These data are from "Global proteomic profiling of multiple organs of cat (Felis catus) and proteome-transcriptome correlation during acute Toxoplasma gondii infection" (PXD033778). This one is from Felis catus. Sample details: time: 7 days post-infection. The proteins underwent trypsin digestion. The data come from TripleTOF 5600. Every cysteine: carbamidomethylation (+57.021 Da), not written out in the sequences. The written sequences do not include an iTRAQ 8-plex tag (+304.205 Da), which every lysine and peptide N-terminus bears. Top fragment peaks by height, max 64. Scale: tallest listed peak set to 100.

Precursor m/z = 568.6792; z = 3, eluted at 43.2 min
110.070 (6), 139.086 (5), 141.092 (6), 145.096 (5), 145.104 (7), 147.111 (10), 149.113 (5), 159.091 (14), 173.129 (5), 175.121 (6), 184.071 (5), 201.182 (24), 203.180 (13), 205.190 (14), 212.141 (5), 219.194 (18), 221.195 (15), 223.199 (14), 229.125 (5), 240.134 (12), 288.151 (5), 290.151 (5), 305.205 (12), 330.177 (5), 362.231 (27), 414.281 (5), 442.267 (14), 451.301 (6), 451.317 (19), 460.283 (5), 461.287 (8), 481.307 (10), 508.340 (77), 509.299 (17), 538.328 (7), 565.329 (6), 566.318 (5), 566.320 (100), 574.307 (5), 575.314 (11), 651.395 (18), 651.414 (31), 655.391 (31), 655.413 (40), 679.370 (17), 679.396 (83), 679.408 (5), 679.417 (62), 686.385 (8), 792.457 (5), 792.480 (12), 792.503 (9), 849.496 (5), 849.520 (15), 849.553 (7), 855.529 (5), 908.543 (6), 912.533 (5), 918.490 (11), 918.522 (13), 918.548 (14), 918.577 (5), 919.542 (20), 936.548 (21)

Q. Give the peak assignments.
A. 451.317 [y1 +K] | 508.340 [y2 +G] | 655.413 [y3 +F] | 855.529 [y5 +SI] | 912.533 [y6 +G] | 362.231 [b1 +G] | 509.299 [b2 +F] | 566.320 [b3 +G] | 679.408 [b4 +L] | 792.503 [b5 +L] | 849.520 [b6 +G] | 936.548 [b7 +S] | 918.522 [b7-H2O] | 481.307 [a2] | 538.328 [a3] | 651.414 [a4]

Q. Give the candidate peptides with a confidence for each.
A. GFGLLGSIFGK, almost certain